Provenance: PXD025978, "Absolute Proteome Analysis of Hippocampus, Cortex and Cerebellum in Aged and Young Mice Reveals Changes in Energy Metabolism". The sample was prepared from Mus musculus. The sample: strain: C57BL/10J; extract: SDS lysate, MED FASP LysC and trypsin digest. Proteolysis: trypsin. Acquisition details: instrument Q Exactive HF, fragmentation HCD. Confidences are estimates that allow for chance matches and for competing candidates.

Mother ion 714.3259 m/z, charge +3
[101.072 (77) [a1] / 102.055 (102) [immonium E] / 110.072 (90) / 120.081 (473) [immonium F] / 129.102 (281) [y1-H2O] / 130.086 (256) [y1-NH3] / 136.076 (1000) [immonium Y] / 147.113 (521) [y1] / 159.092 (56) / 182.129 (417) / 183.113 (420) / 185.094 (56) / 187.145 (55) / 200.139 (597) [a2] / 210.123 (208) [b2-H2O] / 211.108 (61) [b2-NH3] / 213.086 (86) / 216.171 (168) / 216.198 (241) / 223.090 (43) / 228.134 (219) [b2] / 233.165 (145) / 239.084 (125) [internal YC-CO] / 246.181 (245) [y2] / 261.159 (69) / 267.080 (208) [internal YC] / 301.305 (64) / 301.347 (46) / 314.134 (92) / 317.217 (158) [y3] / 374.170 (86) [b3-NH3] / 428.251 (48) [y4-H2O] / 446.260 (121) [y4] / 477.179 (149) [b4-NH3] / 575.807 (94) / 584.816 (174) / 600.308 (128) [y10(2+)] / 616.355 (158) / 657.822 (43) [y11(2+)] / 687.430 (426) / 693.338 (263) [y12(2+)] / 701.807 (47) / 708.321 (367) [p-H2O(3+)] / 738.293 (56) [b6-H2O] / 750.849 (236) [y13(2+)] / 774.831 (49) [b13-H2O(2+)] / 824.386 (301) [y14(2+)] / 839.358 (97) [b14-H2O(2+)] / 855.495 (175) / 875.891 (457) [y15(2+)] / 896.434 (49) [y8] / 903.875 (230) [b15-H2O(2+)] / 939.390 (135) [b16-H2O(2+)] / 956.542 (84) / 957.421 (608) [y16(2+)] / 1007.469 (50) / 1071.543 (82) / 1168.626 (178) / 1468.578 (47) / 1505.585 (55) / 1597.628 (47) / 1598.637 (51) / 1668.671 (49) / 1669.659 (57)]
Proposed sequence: QVYCFDADRFSSFEEAVK (99%)
Modified residues: none | Calculated mass: 2139.9572 Da | Intensity explained: 68% | Bonds covered: 12 of 17 | Source protein: Receptor-type tyrosine-protein phosphatase zeta (Ptprz1, B9EKR1) | Organism: Mus musculus | Measured neutral mass: 2139.956 Da | Residues the ladder does not order: Q1-V2, R9-F10, S11-E14